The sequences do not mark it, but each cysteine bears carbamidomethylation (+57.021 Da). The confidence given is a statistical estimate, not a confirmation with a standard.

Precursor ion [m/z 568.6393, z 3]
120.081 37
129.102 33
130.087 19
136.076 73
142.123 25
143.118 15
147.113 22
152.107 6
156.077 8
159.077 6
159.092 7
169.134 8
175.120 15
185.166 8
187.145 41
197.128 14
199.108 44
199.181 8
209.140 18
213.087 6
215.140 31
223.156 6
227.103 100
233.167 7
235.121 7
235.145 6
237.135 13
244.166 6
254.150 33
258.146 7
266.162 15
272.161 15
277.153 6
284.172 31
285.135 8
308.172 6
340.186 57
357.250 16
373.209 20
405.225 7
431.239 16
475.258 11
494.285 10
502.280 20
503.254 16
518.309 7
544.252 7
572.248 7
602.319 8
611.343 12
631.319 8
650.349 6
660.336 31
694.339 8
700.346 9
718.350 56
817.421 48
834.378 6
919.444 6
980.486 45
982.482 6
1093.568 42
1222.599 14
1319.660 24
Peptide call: ITGIPELYVSEAFHK (99%)
Modifications: none
Molecular formula: C80H122N18O23
Calculated monoisotopic mass: 1702.8930 Da
Matched intensity: 76%
Cleavages seen: 13 of 14
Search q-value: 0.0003
Protein: Serpin domain-containing protein (M513_11937, A0A085LQC2)
Location: 298-312
Stretches of unproven order: I1-T2
Assignments:
227.103,PE internal
136.076,Y immonium
340.186,IPE internal
718.350,y6
817.421,y7
980.486,y8
199.108,PE-CO internal
1093.568,y9
187.145,a2
120.081,F immonium
129.102,y1-H2O
254.150,b3-H2O
284.172,y2
660.336,y11^2+
215.140,b2
1319.660,y11
147.113,y1
502.280,y4
130.087,y1-NH3
431.239,y3
503.254,PELY internal
266.162,y2-H2O
272.161,b3
197.128,b2-H2O
1222.599,y10
611.343,b6
700.346,y6-H2O
602.319,PELYV internal
631.319,y5
285.135,FH internal
244.166,a3
159.077,TG internal
277.153,LY internal

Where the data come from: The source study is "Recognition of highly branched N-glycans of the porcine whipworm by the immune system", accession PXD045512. Sample organism: Trichuris suis. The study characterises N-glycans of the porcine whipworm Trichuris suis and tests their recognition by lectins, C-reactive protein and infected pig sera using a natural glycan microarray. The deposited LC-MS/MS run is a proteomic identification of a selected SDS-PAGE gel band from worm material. The sample was digested using trypsin. What were the spectra measured on? Q Exactive.